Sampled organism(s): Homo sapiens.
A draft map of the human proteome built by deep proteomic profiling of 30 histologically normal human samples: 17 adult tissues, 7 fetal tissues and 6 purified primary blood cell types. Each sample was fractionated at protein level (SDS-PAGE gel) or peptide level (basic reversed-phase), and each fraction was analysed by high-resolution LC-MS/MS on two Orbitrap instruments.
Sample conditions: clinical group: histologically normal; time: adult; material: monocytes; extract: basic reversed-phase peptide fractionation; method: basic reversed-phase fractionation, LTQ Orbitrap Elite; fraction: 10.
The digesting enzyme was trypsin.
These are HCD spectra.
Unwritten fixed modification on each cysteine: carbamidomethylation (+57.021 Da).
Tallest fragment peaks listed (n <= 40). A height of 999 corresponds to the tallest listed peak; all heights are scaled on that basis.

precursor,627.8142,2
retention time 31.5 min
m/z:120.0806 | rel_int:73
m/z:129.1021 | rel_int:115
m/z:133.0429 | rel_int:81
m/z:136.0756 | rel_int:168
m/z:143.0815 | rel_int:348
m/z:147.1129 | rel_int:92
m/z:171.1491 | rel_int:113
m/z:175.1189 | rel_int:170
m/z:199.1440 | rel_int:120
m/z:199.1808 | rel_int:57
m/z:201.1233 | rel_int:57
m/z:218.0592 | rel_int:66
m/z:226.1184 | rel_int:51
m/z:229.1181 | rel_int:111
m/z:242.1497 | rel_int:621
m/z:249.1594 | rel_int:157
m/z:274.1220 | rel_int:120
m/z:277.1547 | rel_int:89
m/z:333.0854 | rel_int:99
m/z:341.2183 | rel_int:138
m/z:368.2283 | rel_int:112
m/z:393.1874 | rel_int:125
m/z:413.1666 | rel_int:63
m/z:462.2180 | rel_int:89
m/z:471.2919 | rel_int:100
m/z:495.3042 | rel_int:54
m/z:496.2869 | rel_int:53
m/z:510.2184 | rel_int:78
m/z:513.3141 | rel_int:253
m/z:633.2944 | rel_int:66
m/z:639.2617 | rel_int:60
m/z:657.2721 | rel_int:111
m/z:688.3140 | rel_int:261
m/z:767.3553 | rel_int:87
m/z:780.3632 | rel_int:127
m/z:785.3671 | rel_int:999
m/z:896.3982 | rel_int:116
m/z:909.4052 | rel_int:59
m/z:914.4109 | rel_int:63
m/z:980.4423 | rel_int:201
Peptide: (+43.01)-VVVEPPEGEEK
Assignment confidence: almost certain, 99%
Could also be: nothing close
Modified residues: carbamylation on the N-terminus; Chemical formula: C54H87N13O21; Calculated monoisotopic mass: 1253.6139 Da; Mass error: -0.1 ppm; Share of listed intensity explained: 62%; Backbone bonds with an ion: 7 of 10
Assignments:
147.1129,y1
462.2180,y4
688.3140,y6
785.3671,y7
393.1874,y7^2
914.4109,y8
143.0815,b1
242.1497,b2
341.2183,b3
129.1021,y1-18
767.3553,y7-18
896.3982,y8-18
171.1491,int VV-28
199.1440,int VV
201.1233,int VE-28
229.1181,int VE
413.1666,int PEGE
510.2184,int PPEGE
639.2617,int PPEGEE